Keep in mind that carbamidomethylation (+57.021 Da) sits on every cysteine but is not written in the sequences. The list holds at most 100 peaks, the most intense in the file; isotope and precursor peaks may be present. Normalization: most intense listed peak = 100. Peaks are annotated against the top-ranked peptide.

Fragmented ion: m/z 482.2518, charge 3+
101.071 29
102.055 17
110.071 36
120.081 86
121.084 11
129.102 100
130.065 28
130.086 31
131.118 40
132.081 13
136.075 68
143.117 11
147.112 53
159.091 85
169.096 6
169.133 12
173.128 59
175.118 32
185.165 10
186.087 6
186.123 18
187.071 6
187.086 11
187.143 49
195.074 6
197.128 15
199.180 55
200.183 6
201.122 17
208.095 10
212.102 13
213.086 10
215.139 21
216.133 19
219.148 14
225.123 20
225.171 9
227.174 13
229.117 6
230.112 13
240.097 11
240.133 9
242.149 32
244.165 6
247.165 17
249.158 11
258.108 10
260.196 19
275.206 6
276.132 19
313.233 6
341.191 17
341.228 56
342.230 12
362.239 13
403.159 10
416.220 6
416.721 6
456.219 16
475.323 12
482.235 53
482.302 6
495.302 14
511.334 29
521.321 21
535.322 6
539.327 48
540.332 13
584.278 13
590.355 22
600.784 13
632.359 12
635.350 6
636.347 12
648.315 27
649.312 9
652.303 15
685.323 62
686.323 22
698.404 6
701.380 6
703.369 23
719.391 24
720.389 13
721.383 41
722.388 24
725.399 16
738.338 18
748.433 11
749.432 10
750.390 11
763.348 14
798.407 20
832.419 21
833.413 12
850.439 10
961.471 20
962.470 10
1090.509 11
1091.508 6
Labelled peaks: y1 at 147.112; y3 at 341.191; y4 at 456.219; y5 at 584.278; y6 at 685.323; y7 at 798.407; y8 at 961.471; y9 at 1090.509; b2 at 227.174; y1-H2O at 129.102; y1-NH3 at 130.086; y10-H2O 2+ at 600.784; a2 at 199.180; imm Q at 101.071; imm E at 102.055; imm H at 110.071; imm Y at 136.075; a2 13C at 200.183; y6 13C at 686.323; y8 13C at 962.470; y9 13C at 1091.508
Top candidate: ILQEYITQDGHK (prob. 99%)
PTMs: none; Formula: C64H101N17O21; Calculated monoisotopic mass: 1443.7358 Da; Mass error: -1.5 ppm; Matched intensity: 29%; Bonds covered: 9 of 11; Species: Mytilus edulis; Measured neutral mass: 1443.734 Da

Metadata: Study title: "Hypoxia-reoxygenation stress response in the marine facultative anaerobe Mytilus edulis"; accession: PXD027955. organism=Mytilus edulis. Sample details: material: digestive gland mitochondria; extract: phosphoprotein enrichment; treatment: normoxic control. Digestion enzyme: trypsin. Instrument for these spectra: Q Exactive.